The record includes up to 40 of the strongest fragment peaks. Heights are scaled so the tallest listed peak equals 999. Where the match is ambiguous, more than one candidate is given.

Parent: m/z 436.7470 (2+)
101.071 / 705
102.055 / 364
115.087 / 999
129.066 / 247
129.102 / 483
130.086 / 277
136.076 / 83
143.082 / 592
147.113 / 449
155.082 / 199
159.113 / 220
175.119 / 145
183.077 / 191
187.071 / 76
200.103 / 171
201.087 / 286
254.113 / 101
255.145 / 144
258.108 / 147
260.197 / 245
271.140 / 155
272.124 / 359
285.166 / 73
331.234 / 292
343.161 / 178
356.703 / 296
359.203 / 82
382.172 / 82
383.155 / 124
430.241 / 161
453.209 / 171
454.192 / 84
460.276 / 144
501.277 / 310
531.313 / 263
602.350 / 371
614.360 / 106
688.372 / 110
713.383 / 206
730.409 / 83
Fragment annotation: 147.11 -> y(1), 260.20 -> y(2), 331.23 -> y(3), 460.28 -> y(4), 531.31 -> y(5), 602.35 -> y(6), 730.41 -> y(7), 143.08 -> b(2), 271.14 -> b(3), 129.10 -> y(1)-18, 130.09 -> y(1)-17, 713.38 -> y(7)-17, 356.70 -> y(7)-18^2, 254.11 -> b(3)-17, 115.09 -> a(2), 183.08 -> internal AE-18, 200.10 -> internal AQ, 201.09 -> internal AE, 272.12 -> internal AAE, 343.16 -> internal AAEA, 101.07 -> Imm-Q, 102.06 -> Imm-E
Suggested sequence: AAQAAEALK - near certain
Chemical formula: C37H65N11O13
Bond coverage: 7 of 8
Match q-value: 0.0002
From protein: Acetyl-coenzyme A carboxylase carboxyl transferase subunit alpha (accA, Q54766)
Species: Synechococcus elongatus
Measured neutral mass: 871.479 Da
Order not fixed by the main ion series: none
Probably mixed in: AGQIAASPR [z=2] - 129.07 -> b(2), 175.12 -> y(1), 359.20 -> y(3), 430.24 -> y(4), 501.28 -> y(5), 614.36 -> y(6)

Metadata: Derived from Synechococcus elongatus PCC 7942 = FACHB-805. Experimental condition: strain: PCC 7942; material: isolated thylakoid membranes; genotype: wild type; medium: BG11; treatment: growth light (40 µmol photons m-2 s-1); time: 14 days. Proteins were digested with trypsin. The mass spectrometer was Q Exactive.